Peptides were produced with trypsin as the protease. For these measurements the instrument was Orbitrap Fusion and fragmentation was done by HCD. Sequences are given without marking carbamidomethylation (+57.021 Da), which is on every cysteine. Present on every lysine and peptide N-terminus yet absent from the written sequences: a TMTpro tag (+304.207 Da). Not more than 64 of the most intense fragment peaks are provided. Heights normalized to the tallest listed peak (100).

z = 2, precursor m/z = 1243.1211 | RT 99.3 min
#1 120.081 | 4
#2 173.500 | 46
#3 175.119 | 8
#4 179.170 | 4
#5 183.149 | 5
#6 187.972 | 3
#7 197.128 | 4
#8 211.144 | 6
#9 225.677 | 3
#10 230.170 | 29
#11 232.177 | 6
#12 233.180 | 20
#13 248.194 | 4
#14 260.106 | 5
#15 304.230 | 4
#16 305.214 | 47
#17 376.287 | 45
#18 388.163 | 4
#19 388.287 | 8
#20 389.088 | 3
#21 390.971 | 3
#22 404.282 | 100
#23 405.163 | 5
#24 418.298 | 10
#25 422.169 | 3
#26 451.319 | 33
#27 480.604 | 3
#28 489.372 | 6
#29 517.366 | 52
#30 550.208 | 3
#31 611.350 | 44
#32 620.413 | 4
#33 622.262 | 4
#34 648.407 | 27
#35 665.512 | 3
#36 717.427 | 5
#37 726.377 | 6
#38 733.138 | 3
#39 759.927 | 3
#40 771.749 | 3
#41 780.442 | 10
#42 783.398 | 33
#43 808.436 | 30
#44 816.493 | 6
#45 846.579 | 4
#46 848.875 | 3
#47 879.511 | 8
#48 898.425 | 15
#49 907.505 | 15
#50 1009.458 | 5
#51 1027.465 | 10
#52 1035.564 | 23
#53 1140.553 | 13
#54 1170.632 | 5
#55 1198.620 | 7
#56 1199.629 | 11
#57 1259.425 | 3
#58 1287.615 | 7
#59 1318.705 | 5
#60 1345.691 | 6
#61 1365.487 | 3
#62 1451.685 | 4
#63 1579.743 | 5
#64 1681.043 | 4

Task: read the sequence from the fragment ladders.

For the precursor at m/z 1243.1211 in charge state 2+, the neutral mass is 2484.228 Da.

y-ion series, C-terminus onward, starting at 19.018 (water plus a proton):
y1 451.319: +432.301 = K(+304.21)
y2 611.350: +160.031 = C(+57.02)
y3 726.377: +115.027 = D
y4 783.398: +57.021 = G
y5 898.425: +115.027 = D
y6 1027.465: +129.040 = E
y7 1140.553: +113.088 = L/I
y8 1287.615: +147.062 = F
What remains between the final y ion and the whole peptide (MH+)? 1197.62 = a gap (residues unknown)

b ions, from the N-terminus, starting at a proton (1.007):
b1 404.282: +403.275 = V with the terminal +304.21
b2 517.366: +113.084 = L/I
b3 648.407: +131.041 = M
b4 808.436: +160.029 = C(+57.02)
b5 907.505: +99.069 = V
b6 1035.564: +128.059 = Q
b7 1198.620: +163.056 = Y
b8 1345.691: +147.071 = F

The sequence assigned to this spectrum is VLMCVQYFLEDGDCK, and its computed mass is 2484.235 Da. These steps cannot tell L from I.

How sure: 0.99
Assigned peaks: 404.282 b1, 517.366 b2, 305.214 whole tag, 376.287 a1, 611.350 y2, 783.398 y4, 451.319 y1, 808.436 b4, 648.407 b3, 1035.564 b6, 898.425 y5, 907.505 b5, 1140.553 y7, 780.442 a4, 1027.465 y6, 879.511 a5, 1198.620 b7, 1287.615 y8, 726.377 y3, 1345.691 b8, 489.372 a2, 1009.458 y6-H2O, 405.163 int. LMC, 1170.632 a7, 260.106 int. CV, 120.081 immonium F, 388.163 int. CVQ, 620.413 a3